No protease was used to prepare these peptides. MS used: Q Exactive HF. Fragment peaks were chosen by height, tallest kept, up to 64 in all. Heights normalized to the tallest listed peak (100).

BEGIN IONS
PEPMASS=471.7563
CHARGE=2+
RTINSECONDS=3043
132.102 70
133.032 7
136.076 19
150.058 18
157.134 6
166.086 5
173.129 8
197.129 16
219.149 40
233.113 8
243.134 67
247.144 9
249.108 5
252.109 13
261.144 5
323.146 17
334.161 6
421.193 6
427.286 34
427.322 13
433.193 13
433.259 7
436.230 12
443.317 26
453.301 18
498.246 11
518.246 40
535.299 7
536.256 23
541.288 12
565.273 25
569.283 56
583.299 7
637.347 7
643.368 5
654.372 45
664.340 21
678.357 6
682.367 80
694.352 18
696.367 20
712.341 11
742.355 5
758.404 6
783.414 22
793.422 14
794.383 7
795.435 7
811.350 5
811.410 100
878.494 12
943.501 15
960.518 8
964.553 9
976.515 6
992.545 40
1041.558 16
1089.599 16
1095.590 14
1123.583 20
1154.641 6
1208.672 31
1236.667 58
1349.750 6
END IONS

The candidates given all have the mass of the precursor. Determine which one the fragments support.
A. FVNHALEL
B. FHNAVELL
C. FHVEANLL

Answer: A, FVNHALEL. Number of matched b and y ions: 9 for A, 4 for B and 3 for C.

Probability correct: 0.99
What each peak is:
* 132.10 = y1
* 219.15 = a2
* 243.13 = y2-H2O
* 247.14 = b2
* 261.14 = y2
* 323.15 = internal NHA
* 436.23 = internal NHAL
* 498.25 = b4
* 541.29 = a5
* 569.28 = b5
* 654.37 = a6
* 678.36 = y6-H2O
* 682.37 = b6
* 696.37 = y6
* 783.41 = a7
* 794.38 = b7-NH3
* 795.44 = y7
* 811.41 = b7